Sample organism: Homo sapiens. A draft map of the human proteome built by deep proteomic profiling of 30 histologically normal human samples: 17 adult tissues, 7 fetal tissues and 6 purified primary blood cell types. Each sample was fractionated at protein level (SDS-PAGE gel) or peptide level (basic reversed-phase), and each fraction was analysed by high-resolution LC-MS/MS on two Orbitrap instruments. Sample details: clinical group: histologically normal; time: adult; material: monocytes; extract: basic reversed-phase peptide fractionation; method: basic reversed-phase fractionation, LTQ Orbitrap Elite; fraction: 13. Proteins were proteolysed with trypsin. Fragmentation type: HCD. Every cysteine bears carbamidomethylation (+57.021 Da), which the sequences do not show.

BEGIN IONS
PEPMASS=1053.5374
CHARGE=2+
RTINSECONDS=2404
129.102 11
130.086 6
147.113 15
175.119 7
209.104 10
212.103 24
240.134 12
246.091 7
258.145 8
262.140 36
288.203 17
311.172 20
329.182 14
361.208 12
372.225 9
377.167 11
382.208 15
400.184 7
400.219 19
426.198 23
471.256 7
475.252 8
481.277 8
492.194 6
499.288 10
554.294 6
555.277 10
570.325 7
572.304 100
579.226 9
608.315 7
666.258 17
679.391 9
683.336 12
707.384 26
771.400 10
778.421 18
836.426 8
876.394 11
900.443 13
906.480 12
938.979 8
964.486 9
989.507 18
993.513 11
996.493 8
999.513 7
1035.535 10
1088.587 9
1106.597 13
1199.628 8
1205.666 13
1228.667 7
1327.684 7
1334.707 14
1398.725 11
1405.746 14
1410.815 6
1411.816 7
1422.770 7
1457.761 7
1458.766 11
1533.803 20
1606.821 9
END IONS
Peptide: GSLAAVAHAQSLVEAQPNVDK with an M+1 precursor [90%]
Mods: none
Monoisotopic mass: 2104.0913 Da
Share of listed intensity explained: 75%
Backbone bonds with an ion: 18 of 20
Organism: Homo sapiens
Precursor neutral mass: 2105.060 Da (M+1 peak)
Peak assignments: y5 = 572.304 | y2 = 262.140 | b8 = 707.384 | internal-PN = 212.103 | internal-EAQP = 426.198 | b4-H2O = 311.172 | b16 = 1533.803 | b5 = 400.219 | b9 = 778.421 | y1 = 147.113 | b5-H2O = 382.208 | b15 = 1405.746 | b4 = 329.182 | b14 = 1334.707 | b13 = 1205.666 | b12 = 1106.597 | y8 = 900.443 | y3 = 361.208 | b3-H2O = 240.134 | b10 = 906.480 | y6-NH3 = 683.336 | y1-H2O = 129.102 | y13 = 1398.725 | b11 = 993.513 | y7 = 771.400 | y5-NH3 = 555.277 | internal-AH = 209.104 | b6 = 499.288 | y15 = 1606.821 | b12-H2O = 1088.587 | a8 = 679.391 | a5 = 372.225 | y4 = 475.252 | y11 = 1199.628 | b6-H2O = 481.277 | b3 = 258.145 | y12 = 1327.684 | y9 = 999.513 | b7 = 570.325 | y5-H2O = 554.294 | y1-NH3 = 130.086